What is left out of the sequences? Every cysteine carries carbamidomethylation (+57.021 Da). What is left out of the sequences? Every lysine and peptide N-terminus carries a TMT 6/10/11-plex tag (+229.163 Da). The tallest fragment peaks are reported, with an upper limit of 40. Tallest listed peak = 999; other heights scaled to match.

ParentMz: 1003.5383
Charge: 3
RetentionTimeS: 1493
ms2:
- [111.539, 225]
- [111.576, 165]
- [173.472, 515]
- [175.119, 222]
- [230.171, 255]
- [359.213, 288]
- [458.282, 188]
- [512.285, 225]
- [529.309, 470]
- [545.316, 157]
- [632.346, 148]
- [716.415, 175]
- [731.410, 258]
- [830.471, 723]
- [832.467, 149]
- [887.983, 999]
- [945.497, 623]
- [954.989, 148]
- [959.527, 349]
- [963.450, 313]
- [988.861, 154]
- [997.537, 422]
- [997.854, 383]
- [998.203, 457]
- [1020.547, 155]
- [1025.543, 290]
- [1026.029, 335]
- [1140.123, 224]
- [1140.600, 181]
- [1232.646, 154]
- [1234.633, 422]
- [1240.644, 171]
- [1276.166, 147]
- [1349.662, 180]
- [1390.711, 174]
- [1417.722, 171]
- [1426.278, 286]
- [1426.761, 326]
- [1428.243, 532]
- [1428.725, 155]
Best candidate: EVSSVTSTVN(deam)DVEKDMVTVPGTVR
Estimated confidence: firm
Could also be: -
PTMs: deamidation on N10
Calculated mass: 3007.5789 Da
Precursor mass error: +4.7 ppm
Intensity explained: 66%
Organism: Chlamydomonas reinhardtii
What each peak is:
- 175.119: y1
- 230.171: tag ion
- 359.213: b1
- 458.282: b2
- 512.285: y5-NH3
- 529.309: y5
- 545.316: b3
- 632.346: b4
- 716.415: y11 2+
- 731.410: b5
- 830.471: y13 2+
- 832.467: b6
- 887.983: y14 2+
- 945.497: y15 2+
- 959.527: y9
- 997.537: precursor-H2O 3+
- 997.854: precursor-NH3 3+
- 1020.547: b8
- 1025.543: b15 2+
- 1140.600: b17 2+
- 1232.646: y21 2+
- 1234.633: b10
- 1240.644: b19 2+
- 1276.166: y22 2+
- 1349.662: b11
- 1417.722: b23 2+

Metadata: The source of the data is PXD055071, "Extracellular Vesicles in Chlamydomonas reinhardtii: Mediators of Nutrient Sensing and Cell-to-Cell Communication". Biological source: Chlamydomonas reinhardtii. Digestion was done with trypsin. The spectra come from Orbitrap Fusion, and fragmentation was by HCD.